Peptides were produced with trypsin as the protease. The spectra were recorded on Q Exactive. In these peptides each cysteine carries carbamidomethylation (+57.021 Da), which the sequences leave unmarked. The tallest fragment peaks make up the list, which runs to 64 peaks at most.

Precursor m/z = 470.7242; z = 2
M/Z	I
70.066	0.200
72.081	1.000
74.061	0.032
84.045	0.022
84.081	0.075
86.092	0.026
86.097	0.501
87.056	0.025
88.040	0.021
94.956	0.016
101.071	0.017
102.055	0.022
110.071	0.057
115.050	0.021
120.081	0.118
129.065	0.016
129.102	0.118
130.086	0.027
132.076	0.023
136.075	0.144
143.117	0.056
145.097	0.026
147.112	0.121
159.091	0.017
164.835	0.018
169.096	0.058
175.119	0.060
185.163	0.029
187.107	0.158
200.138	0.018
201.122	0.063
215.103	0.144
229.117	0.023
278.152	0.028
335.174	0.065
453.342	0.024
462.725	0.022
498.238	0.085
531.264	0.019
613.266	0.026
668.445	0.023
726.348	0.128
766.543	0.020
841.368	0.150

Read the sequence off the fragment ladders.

Since the precursor at m/z 470.7242 has charge 2+, its neutral mass is 939.434 Da.

Take water plus a proton (19.018) as the start and read the y series from the C-terminus:
y1 147.112: +128.094 = K
y2 278.152: +131.040 = M
y3 335.174: +57.022 = G
y4 498.238: +163.064 = Y
y5 613.266: +115.028 = D
y6 726.348: +113.082 = L/I
y7 841.368: +115.020 = D
Intact peptide (MH+) less the final y ion: 99.07 = V

The peptide that matches is VDLDYGMK, with a calculated mass of 939.437 Da. The steps do not tell L from I, so the letters chosen there are not shown by the ladders.

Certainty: high, 99%
Fragment assignments:
imm(V) 72.081
imm(K-17) 84.081
imm(L/I) 86.097
imm(D) 88.040
y1-18 129.102
y1-17 130.086
imm(Y) 136.075
y1 147.112
a2 187.107
internal-DL-28 201.122
b2 215.103
internal-DL 229.117
y2 278.152
y3 335.174
y4 498.238
y5 613.266
y6 726.348
y7 841.368